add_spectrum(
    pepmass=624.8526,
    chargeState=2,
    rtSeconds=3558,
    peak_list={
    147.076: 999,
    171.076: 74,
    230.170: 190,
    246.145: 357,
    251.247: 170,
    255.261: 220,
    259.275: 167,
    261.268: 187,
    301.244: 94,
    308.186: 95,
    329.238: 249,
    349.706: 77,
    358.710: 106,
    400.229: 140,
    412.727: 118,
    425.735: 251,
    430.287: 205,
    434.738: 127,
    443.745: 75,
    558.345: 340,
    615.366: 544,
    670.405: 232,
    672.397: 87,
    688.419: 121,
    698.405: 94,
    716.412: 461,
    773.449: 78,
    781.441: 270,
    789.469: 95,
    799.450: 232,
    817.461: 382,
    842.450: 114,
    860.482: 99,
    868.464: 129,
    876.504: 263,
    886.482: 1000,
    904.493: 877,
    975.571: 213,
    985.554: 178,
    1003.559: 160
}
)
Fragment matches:
m/z 147.08: y1
m/z 246.15: y2
m/z 329.24: b1
m/z 430.29: b2
m/z 558.35: b3
m/z 615.37: b4
m/z 716.41: b5
m/z 817.46: b6
m/z 904.49: b7
m/z 1003.56: b8
m/z 698.41: b5-H2O
m/z 799.45: b6-H2O
m/z 886.48: b7-H2O
m/z 985.55: b8-H2O
m/z 301.24: a1
m/z 688.42: a5
m/z 789.47: a6
m/z 876.50: a7
m/z 975.57: a8
m/z 230.17: cleaved tag
Assignment: (tmt)-VTQGTTSVVQ
Posterior probability: 0.99
Formula: C50[13C]4H94N13[15N]O19 | Calculated monoisotopic mass: 1247.6924 Da | Precursor error: -1.4 ppm | Intensity explained: 71% | Bonds covered: 9 of 9 | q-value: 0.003 | Neutral mass: 1247.691 Da | Specificity: one end was not made by the enzyme

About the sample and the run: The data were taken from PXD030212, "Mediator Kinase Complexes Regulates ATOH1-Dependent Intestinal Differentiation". Sample source (organism): Mus musculus. Conditions of this sample: material: small intestinal organoids. The digest was prepared with trypsin. The spectra were recorded on Orbitrap Exploris 480.